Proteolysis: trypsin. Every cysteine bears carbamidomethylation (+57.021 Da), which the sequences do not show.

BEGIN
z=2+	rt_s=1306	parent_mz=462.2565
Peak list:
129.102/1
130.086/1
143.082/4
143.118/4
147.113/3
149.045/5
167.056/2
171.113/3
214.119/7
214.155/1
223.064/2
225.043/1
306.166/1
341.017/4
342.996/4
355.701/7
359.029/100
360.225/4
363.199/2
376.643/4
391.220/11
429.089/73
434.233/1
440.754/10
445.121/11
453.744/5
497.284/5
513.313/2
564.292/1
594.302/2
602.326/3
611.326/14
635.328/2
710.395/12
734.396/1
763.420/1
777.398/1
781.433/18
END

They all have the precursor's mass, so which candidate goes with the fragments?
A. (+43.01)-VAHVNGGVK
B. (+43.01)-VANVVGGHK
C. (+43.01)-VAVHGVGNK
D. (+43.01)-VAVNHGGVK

Select D ((+43.01)-VAVNHGGVK).

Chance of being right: 0.85
Assigned peaks:
mz,ion
129.102,y1-H2O
130.086,y1-NH3
143.082,b1
147.113,y1
214.119,b2
306.166,y6++
355.701,y7++
360.225,y4
391.220,y8++
453.744,prec-NH3++
497.284,y5
564.292,b5
594.302,y6-NH3
611.326,y6
710.395,y7
777.398,b8
781.433,y8